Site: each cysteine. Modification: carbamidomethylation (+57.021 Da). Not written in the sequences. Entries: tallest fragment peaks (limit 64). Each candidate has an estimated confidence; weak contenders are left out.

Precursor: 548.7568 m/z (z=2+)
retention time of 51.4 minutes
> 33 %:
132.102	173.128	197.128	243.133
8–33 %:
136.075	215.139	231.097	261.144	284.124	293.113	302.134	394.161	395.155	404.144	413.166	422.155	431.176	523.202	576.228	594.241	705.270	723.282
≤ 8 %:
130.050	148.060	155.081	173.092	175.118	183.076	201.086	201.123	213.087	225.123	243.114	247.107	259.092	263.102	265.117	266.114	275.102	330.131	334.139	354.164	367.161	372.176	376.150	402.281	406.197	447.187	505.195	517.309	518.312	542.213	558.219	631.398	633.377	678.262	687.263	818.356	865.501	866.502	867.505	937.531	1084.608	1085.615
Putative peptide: EATEYEIEL
Confidence: 99%
Formula: C48H73N9O20; Theoretical neutral mass: 1095.4972 Da; Error: +1.7 ppm; Explained intensity: 63%; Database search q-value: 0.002; Source protein: Tenascin (Tnc, Q80YX1); Protein's organism: Mus musculus; Cleavage: one end was not made by the enzyme; Residues the ladder does not order: E1-A2
Fragment matches: 132.10 is y1; 136.08 is Imm-Y; 173.09 is a2; 183.08 is b2-18; 201.09 is b2; 213.09 is internal-TE-18; 231.10 is internal-TE; 243.13 is y2-18; 261.14 is y2; 265.12 is internal-EY-28; 275.10 is internal-EY-18; 284.12 is b3-18; 293.11 is internal-EY; 302.13 is b3; 354.16 is internal-EIE-18; 372.18 is internal-EIE; 376.15 is internal-TEY-18; 394.16 is internal-TEY; 404.14 is internal-EYE-18; 406.20 is internal-YEI; 413.17 is b4-18; 422.16 is internal-EYE; 431.18 is b4; 523.20 is internal-TEYE; 576.23 is b5-18; 594.24 is b5; 705.27 is b6-18; 723.28 is b6; 818.36 is b7-18

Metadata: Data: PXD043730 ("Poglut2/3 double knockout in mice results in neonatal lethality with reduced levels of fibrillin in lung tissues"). The analysed material came from Mus musculus. enzyme=trypsin. For these measurements the instrument was Q Exactive and fragmentation was done by HCD.